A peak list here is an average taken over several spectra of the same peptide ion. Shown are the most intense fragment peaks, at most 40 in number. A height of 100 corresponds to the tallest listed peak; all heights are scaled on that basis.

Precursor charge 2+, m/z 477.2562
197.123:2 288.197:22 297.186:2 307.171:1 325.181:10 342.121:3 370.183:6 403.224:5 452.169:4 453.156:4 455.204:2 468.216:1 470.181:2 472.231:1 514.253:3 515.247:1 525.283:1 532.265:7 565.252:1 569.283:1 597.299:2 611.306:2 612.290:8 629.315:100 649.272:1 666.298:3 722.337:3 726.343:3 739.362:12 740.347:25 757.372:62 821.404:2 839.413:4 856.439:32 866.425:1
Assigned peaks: 197.12 = b2, 288.20 = y2, 297.19 = a3, 307.17 = b3-H2O, 325.18 = b3, 342.12 = PED internal, 370.18 = y6-H2O^2, 403.22 = y3, 455.20 = PEDL internal, 470.18 = QPED internal, 514.25 = y4-H2O, 515.25 = y4-H2O 13C, 532.27 = y4, 611.31 = y5-H2O, 612.29 = y5-NH3, 629.32 = y5, 649.27 = b6-NH3, 666.30 = b6, 739.36 = y6-H2O, 740.35 = y6-NH3, 757.37 = y6, 839.41 = y7-NH3, 856.44 = y7
Assignment: PVQPEDLR
Estimated confidence: almost certain
Alternatives: nothing close
Modified residues: none; Formula: C41H68N12O14; Calculated monoisotopic mass: 952.4978 Da; Bond coverage: 6 of 7; Residues whose order the peaks leave open: L7-R8

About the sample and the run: The specimen is from Zea mays. Fragmentation method: CID.